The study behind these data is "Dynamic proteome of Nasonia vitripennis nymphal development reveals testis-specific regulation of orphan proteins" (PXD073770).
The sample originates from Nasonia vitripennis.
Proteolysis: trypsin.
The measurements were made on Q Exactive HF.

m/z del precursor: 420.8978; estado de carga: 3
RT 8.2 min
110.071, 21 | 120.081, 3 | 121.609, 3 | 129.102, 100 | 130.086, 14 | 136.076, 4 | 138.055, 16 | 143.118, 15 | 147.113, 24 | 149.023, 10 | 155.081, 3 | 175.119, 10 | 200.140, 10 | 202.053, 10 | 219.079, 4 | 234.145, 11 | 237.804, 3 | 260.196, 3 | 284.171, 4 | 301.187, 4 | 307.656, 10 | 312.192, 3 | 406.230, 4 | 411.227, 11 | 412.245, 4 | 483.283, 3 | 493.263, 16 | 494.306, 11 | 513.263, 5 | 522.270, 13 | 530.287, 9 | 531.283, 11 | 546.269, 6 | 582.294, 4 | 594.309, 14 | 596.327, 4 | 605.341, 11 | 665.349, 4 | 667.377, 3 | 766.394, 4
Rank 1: AKPPTTATSTASK
Probability: 0.99
Runners-up: none found
Modifications: none | Theoretical neutral mass: 1259.6721 Da | Backbone bonds with an ion: 8 of 12 | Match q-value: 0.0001 | From protein: PPM-type phosphatase domain-containing protein (A0A7M7G8C3) | Location: 1657-1669
Peak labels: {"y1-H2O": 129.102, "y1-NH3": 130.086, "y1": 147.113, "b2": 200.140, "y2": 234.145, "y4": 406.230, "y5": 493.263, "y11-H2O^2": 522.270, "y11^2": 531.283, "y6": 594.309, "y7": 665.349, "b7": 667.377, "y8": 766.394}